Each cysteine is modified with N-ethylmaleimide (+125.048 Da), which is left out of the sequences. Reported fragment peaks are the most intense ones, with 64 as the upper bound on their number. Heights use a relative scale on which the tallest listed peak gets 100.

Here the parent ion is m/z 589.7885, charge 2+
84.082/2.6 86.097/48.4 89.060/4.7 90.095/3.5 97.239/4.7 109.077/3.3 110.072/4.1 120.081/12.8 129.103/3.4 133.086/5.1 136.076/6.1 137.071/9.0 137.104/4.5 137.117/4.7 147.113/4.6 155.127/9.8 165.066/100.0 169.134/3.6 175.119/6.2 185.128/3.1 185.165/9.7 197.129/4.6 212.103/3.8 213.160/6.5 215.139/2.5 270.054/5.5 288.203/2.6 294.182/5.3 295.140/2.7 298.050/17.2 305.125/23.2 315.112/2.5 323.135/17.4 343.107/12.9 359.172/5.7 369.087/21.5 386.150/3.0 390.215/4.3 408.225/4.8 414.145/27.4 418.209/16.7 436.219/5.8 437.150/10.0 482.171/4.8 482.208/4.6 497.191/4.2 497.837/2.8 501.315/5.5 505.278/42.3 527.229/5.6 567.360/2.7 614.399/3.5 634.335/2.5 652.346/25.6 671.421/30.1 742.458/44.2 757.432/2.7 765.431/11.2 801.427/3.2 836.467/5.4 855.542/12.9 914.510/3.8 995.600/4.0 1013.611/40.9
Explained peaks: 147.11: y1 +K; 294.18: y2 +F; 408.23: y3 +N; 505.28: y4 +P; 652.35: y5 +F; 765.43: y6 +L; 836.47: y7 +A; 343.11: b2 +CN; 414.15: b3 +A; 527.23: b4 +L; 129.10: y1-H2O; 390.22: y3-H2O; 315.11: a2; 386.15: a3; 359.17: internal-FPN; 84.08: imm(K-NH3); 86.10: imm(L/I); 120.08: imm(F)
Sequence: CNALFPNFK 0.99
Modified residues: only the fixed ones | Chemical formula: C55H79N13O14S | Calculated mass: 1177.5590 Da | Mass error: +2.9 ppm | Cleavages seen: 7 of 8 | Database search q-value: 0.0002 | Protein: Replication protein A 70 kDa DNA-binding subunit (RPA1, Q24492) | Residues: 486-494 | Measured neutral mass: 1177.562 Da | Order not fixed by the main ion series: C1-N2

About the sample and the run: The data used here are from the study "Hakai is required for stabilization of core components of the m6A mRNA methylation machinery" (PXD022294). Sampled organism(s): Drosophila melanogaster. Sample conditions: strain: S2R+; material: cells; silac mix: Hakai knockdown (heavy) vs lacZ control knockdown (light), forward. Digested with trypsin. Mass spectrometer Q Exactive Plus, fragmentation HCD.